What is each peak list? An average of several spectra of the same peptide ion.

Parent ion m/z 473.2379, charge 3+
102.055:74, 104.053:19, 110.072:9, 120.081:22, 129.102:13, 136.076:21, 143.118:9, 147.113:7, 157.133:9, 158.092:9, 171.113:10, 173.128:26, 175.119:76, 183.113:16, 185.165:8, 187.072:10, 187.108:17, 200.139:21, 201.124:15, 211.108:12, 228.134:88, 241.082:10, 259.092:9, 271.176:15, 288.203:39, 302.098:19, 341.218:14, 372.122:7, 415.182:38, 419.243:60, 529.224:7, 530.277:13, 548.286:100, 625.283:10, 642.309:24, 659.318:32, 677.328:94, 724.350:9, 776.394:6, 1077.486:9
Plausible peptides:
#1 LNIGEDVEEMLR - confident
Bond coverage: 8 of 11
Protein's organism: Escherichia coli
Annotation: immonium E (102.055) | immonium M (104.053) | int IG-CO (143.118) | y1-NH3 (158.092) | int IG (171.113) | y1 (175.119) | int GE (187.072) | a2 (200.139) | b2-NH3 (211.108) | b2 (228.134) | int EE-H2O (241.082) | int EE (259.092) | y2-NH3 (271.176) | y2 (288.203) | int GED (302.098) | b3 (341.218) | int IGED (415.182) | y3 (419.243) | y4-H2O (530.277) | y4 (548.286) | b6-NH3 (625.283) | b6 (642.309) | y5-H2O (659.318) | y5 (677.328) | b7-NH3 (724.350) | y6 (776.394) | y9 (1077.486)

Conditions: Taxon: Escherichia coli. Fragmentation was carried out by HCD.